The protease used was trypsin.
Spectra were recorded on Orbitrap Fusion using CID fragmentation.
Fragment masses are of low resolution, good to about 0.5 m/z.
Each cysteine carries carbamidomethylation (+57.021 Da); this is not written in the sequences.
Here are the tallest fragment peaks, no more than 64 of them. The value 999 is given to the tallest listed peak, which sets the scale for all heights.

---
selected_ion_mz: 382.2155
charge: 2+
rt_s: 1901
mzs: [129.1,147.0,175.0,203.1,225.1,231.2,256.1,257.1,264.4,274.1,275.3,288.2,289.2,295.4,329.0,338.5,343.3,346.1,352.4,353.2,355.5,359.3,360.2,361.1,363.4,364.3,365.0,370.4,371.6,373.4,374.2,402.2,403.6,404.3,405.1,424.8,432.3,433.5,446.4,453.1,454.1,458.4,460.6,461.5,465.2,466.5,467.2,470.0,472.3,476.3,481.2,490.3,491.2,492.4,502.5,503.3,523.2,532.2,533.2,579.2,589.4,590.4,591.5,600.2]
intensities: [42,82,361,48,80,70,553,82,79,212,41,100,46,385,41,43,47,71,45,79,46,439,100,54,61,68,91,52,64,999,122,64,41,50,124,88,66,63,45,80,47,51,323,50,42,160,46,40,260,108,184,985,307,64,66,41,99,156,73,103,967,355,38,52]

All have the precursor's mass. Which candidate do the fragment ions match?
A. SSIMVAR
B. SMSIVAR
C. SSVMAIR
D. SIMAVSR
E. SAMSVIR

Option C.

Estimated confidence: 99%
Peaks accounted for:
a2	147.0
b2 or y1	175.0
b3-H2O	256.1
b3	274.1
y2	288.2
y5²⁺	295.4
y3	359.3
y3+i	360.2
precursor-H2O²⁺	373.4
b4	405.1
b5	476.3
y4	490.3
y4+i	491.2
y5	589.4
y5+i	590.4